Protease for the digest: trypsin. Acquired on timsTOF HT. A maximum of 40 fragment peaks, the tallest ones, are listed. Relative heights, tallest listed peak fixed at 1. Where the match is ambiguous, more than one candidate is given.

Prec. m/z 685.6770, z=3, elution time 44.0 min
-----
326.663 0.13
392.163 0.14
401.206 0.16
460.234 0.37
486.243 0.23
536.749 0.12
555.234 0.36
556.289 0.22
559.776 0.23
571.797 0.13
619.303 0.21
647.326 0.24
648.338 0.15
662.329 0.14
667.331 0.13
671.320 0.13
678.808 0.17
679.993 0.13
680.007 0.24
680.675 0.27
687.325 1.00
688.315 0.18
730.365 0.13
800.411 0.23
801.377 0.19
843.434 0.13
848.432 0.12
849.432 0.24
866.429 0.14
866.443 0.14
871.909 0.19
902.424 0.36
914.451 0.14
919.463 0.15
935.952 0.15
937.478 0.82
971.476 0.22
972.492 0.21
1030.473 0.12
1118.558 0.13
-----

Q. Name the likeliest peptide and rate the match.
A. ALQSHDLTAFGNLMNASHK
ID confidence: 0.99

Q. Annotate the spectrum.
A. 556.289 (y5), 687.325 (y6), 800.411 (y7), 914.451 (y8), 971.476 (y9), 486.243 (y9^2+), 1118.558 (y10), 559.776 (y10^2+), 871.909 (y16^2+), 935.952 (y17^2+), 866.443 (b8), 937.478 (b9), 848.432 (b8-18), 919.463 (b9-18), 460.234 (b9-18^2+), 619.303 (b12-18^2+), 679.993 (p-17^3+), 401.206 (internal DLTA)

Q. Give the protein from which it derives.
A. Galactokinase (galK, A0ABY6HQW0), residues 284 to 302.

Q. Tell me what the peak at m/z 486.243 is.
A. The signal at m/z 486.243 is annotated y9^2+: the last 9 residues (GNLMNASHK), charge 2+.